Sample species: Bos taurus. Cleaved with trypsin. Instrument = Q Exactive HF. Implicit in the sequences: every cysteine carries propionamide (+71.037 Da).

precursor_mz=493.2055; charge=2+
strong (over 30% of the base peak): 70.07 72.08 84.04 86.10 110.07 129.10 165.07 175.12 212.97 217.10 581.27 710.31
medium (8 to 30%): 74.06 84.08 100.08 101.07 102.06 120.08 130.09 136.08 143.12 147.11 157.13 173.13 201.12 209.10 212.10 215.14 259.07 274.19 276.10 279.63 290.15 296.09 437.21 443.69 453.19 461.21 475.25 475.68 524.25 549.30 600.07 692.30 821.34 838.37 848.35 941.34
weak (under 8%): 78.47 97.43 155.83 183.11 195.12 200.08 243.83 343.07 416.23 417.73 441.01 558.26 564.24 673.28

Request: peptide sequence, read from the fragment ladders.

The precursor is at m/z 493.2055, its charge is 2+, and its neutral mass is 984.396 Da.

We read the y series from the C-terminus, starting from water plus a proton (19.018):
y1 175.12: +156.10 = R
y2 290.15: +115.03 = D
y3 437.21: +147.06 = F
y4 524.25: +87.04 = S
y5 581.27: +57.02 = G
y6 710.31: +129.04 = E
y7 838.37: +128.06 = Q
The last y ion falls 147.03 short of MH+, which corresponds to M(+15.99)

Match: M[Oxidation]QEGSFDR, calculated mass 984.397 Da.

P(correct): 99%
Annotation: y1 (175.12), y2 (290.15), y3 (437.21), y4 (524.25), y5 (581.27), y6 (710.31), y7 (838.37), b2 (276.10), y5-17 (564.24), y6-18 (692.30), y7-17 (821.34), b2-64 (212.10), b2-17 (259.07), precursor-64(2+) (461.21), imm. E-18 (84.04), imm. Q (101.07), imm. E (102.06), imm. F (120.08)